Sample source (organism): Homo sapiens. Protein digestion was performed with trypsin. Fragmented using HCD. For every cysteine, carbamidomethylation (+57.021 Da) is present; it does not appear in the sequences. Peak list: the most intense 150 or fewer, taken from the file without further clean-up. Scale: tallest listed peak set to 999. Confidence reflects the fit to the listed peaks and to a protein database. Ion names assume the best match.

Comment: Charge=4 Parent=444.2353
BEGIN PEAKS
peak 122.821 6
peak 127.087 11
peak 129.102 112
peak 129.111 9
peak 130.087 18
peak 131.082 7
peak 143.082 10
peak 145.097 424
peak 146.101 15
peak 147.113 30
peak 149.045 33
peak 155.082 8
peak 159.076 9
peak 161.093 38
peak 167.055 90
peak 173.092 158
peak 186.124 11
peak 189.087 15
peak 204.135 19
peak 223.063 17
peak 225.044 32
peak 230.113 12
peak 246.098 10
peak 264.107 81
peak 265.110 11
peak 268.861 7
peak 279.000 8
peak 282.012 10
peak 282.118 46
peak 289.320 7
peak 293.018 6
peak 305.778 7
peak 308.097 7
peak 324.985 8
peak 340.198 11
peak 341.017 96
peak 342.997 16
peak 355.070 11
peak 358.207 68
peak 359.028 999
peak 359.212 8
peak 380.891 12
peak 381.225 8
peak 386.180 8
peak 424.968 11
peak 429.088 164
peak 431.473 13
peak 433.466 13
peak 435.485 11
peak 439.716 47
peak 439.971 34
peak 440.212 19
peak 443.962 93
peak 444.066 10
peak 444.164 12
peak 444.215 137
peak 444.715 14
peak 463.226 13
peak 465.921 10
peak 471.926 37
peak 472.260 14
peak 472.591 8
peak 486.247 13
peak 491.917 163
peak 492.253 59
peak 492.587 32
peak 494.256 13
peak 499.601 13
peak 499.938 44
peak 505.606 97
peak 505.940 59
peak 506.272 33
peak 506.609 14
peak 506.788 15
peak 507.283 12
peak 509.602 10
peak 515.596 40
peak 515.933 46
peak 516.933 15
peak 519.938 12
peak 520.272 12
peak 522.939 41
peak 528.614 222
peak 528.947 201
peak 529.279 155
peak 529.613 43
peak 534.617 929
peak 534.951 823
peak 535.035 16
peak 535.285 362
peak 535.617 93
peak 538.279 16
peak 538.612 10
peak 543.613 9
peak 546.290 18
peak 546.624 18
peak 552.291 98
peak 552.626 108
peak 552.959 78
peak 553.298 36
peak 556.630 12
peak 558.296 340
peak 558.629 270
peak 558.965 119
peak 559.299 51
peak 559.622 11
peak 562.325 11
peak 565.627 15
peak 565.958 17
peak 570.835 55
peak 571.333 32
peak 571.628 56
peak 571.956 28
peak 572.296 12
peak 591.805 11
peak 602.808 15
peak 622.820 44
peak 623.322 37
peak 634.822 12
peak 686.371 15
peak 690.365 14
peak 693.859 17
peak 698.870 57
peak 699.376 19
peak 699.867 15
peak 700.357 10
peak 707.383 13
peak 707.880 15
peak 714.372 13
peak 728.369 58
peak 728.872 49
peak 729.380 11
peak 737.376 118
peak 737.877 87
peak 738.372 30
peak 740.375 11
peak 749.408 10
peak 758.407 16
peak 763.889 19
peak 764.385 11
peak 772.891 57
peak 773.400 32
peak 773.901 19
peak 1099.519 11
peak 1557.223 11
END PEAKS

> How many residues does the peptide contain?
Peptide length = 17 residues.

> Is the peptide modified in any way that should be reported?
No modifications to list.

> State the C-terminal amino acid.
Lysine, written K.

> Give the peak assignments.
534.62 -> y15+++, 534.95 -> y15+++ isotope, 145.10 -> a2, 535.29 -> y15+++ 2nd isotope, 558.30 -> y16+++, 558.63 -> y16+++ isotope, 173.09 -> b2, 558.97 -> y16+++ 2nd isotope, 129.10 -> y1-H2O, 505.61 -> y14+++, 535.62 -> y15+++ 3rd isotope, 358.21 -> y4, 505.94 -> y14+++ isotope, 698.87 -> y13-NH3++, 570.84 -> y10++, 559.30 -> y16+++ 3rd isotope, 161.09 -> int ST-CO, 471.93 -> y13+++, 506.27 -> y14+++ 2nd isotope, 571.33 -> y10++ isotope, 147.11 -> y1, 699.38 -> y13-NH3++ isotope, 204.14 -> y2, 130.09 -> y1-NH3, 146.10 -> a2 isotope, 189.09 -> int ST, 707.88 -> y13++ isotope, 506.61 -> y14+++ 3rd isotope, 472.26 -> y13+++ isotope, 707.38 -> y13++, 380.89 -> y10+++, 340.20 -> y4-H2O, 562.33 -> y10-NH3++, 186.12 -> y2-H2O, 700.36 -> b13-NH3++, 159.08 -> int AS, 472.59 -> y13+++ 2nd isotope, 359.21 -> y4 isotope, 155.08 -> b2-H2O, 381.23 -> y10+++ isotope, 131.08 -> y3++

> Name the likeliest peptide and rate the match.
- TASTGTDRVRNEKPGGK - 99%

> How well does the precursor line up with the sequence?
Error in ppm: -0.5 (calculated m/z 444.2355).

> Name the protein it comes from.
E3 ubiquitin-protein ligase Topors (TOPORS, Q9NS56), residues 779 to 795.